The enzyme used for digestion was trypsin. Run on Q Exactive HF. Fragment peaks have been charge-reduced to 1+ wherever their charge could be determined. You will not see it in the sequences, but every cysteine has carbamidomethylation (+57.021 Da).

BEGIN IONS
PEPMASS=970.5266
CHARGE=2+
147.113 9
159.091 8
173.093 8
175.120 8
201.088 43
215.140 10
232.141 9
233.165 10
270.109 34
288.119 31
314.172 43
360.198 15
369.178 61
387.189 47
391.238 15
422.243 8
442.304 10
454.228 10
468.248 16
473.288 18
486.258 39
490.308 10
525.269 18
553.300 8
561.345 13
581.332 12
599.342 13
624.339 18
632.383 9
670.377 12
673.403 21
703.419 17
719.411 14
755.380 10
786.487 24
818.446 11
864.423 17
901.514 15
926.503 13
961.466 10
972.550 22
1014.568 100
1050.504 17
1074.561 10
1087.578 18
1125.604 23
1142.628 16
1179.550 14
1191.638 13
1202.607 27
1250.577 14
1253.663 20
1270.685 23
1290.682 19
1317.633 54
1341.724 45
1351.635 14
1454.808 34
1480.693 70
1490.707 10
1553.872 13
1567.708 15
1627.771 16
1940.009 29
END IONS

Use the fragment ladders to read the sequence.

The precursor at m/z 970.5266, charge 2+, has a neutral mass of 1939.039 Da.

y series | from C-terminus | start H2O + H+ (19.018):
y1 147.113: +128.095 = K
y3 391.238: +244.125 = perhaps F + P, or L/I + M (order unknown)
y4 490.308: +99.070 = V
y5 561.345: +71.037 = A
y6 632.383: +71.038 = A
y7 703.419: +71.036 = A
y8 818.446: +115.027 = D
y10 1014.568: +196.122 = perhaps P + V (order unknown)
y11 1142.628: +128.060 = Q
y12 1270.685: +128.057 = Q
y13 1341.724: +71.039 = A
y14 1454.808: +113.084 = L/I
y15 1553.872: +99.064 = V
Spacing between the final y ion and MH+: 386.17 = an unassigned stretch

The b ladder begins at 1.007 (a proton) and is read from the N-terminus:
b? 288.119: +287.112 = perhaps T + W (order unknown)
b? 387.189: +99.070 = V
b? 486.258: +99.069 = V
b? 599.342: +113.084 = L/I
b? 670.377: +71.035 = A
b? 926.503: +256.126 = a mass that would fit Q + Q

These steps get as far as (287.112 Da)VVLAQQ(196.122 Da)DAAAV(244.125 Da)K, leaving the gaps open. L = Leu or Ile.

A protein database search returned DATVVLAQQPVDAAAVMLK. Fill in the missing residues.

287.112: DAT, 287.112 by calculation
196.122: PV, 196.121 by calculation
244.125: ML, 244.125 by calculation
Total: 1939.045 Da calculated, 1939.039 Da from the precursor.

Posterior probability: 0.99
Annotated peaks: 147.113 y(1) | 173.093 AT internal | 270.109 b(3)-H2O | 288.119 b(3) | 369.178 b(4)-H2O | 387.189 b(4) | 391.238 y(3) | 454.228 PVDAA internal | 468.248 b(5)-H2O | 486.258 b(5) | 490.308 y(4) | 525.269 PVDAAA internal | 561.345 y(5) | 581.332 b(6)-H2O | 599.342 b(6) | 632.383 y(6) | 670.377 b(7) | 703.419 y(7) | 818.446 y(8) | 926.503 b(9) | 1014.568 y(10) | 1125.604 y(11)-NH3 | 1142.628 y(11) | 1253.663 y(12)-NH3 | 1270.685 y(12) | 1290.682 b(13)-H2O | 1341.724 y(13) | 1454.808 y(14) | 1553.872 y(15)